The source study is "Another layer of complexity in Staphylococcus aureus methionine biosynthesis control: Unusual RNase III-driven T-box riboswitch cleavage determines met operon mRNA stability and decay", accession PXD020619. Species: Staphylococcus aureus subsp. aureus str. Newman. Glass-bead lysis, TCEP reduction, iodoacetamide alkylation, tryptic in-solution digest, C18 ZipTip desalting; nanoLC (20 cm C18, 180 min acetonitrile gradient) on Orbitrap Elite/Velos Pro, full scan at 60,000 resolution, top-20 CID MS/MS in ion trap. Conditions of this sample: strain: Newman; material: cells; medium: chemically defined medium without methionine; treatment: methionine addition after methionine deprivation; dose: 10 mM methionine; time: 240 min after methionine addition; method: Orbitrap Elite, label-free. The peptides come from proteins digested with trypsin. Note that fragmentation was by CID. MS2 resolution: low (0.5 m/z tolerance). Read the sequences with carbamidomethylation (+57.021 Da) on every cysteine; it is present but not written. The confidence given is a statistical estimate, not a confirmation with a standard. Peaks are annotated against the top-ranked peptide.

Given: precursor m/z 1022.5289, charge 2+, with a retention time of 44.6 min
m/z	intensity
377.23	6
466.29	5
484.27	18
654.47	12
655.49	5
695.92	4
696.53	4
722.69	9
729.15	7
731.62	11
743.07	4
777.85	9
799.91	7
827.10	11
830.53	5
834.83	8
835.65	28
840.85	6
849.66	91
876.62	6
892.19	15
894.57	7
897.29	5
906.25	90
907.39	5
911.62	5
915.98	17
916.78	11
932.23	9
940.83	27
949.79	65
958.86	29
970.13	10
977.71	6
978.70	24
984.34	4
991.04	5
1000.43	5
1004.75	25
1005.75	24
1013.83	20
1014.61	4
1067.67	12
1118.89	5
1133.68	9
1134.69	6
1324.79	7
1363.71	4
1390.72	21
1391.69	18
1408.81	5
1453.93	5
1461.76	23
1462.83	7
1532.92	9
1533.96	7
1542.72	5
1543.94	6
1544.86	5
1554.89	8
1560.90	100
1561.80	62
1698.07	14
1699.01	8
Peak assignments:
* 484.27 = y4
* 654.47 = y6 +AV
* 911.62 = y8 +QE
* 1067.67 = y9 +R
* 1324.79 = y11 +QE
* 1453.93 = y12 +E
* 1554.89 = y13 +T
* 777.85 = y13^2
* 915.98 = y15^2 +YL
* 377.23 = b3 +NVY
* 977.71 = b8
* 1133.68 = b9 +R
* 1390.72 = b11 +QE
* 695.92 = b11^2
* 1461.76 = b12 +A
* 731.62 = b12^2
* 1560.90 = b13 +V
* 849.66 = b14^2 +H
* 906.25 = b15^2 +L
* 949.79 = b16^2 +S
* 466.29 = y4-18
* 894.57 = y8-17
* 830.53 = b7-18
* 1542.72 = b13-18
* 1543.94 = b13-17
* 1013.83 = parent-18^2
* 655.49 = y6 13C
* 1134.69 = b9 13C
* 1391.69 = b11 13C
* 1462.83 = b12 13C
* 1544.86 = b13-17 13C
* 1561.80 = b13 13C
Best candidate: NVYLTEQERQEAVHLSK
Reliability: 0.99
Lower-ranked matches: none in contention
Chemical formula: C88H142N26O30
Error: +2.3 ppm
Explained intensity: 66%
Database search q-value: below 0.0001
Protein's organism: Staphylococcus aureus
Precursor neutral mass: 2043.043 Da
Stretches of unproven order: N1-V2, Q7-E8, Q10-E11